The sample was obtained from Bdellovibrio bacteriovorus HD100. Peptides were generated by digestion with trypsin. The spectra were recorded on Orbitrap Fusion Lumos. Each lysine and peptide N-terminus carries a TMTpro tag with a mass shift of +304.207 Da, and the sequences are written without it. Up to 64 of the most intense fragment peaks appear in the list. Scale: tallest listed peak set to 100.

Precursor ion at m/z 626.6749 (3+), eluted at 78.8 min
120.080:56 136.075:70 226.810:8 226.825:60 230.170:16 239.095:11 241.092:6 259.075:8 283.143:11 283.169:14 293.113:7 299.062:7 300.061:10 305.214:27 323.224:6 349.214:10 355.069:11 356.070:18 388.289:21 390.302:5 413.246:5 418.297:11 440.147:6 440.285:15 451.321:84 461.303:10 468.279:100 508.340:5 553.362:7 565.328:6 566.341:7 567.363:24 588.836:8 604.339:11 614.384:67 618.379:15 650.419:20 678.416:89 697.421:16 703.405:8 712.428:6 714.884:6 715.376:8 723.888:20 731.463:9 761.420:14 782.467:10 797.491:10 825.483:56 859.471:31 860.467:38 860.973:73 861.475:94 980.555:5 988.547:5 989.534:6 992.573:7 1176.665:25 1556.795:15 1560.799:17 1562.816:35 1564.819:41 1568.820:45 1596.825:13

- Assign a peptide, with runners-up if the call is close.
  {"YPIFYEM[+15.9949]YK": "90%"}

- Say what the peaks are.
  * 120.080 = F immonium
* 136.075 = Y immonium
* 305.214 = whole tag
* 440.147 = YEM[+15.9949] internal
* 440.285 = a1
* 451.321 = y1
* 468.279 = b1
* 565.328 = b2
* 614.384 = y2
* 650.419 = a3
* 678.416 = b3
* 697.421 = y3-CH4SO
* 761.420 = y3
* 797.491 = a4
* 825.483 = b4
* 988.547 = b5
* 989.534 = y5-CH4SO

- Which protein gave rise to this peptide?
  Ribonucleoside-diphosphate reductase subunit beta (nrdB, Q6MLM4), residues 20 to 28.

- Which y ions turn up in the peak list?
  y1, y2 and y3.